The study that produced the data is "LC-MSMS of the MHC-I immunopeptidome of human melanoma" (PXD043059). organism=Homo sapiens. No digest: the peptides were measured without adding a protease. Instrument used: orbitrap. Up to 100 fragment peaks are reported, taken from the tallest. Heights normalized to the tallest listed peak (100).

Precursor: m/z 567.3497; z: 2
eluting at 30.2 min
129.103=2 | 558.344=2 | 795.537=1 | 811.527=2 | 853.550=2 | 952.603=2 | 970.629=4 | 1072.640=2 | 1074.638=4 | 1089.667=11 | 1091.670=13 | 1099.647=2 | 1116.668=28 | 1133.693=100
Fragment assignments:
- 558.34: precursor-H2O++
- 853.55: b7
- 952.60: b8
- 1133.69: precursor
Potential peptides: {"RITAVRRVY": "90%"}
Chemical formula: C50H88N18O12
Backbone bonds with an ion: 2 of 8
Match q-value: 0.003
Observed mass: 1132.685 Da
Order not fixed by the main ion series: R1-R7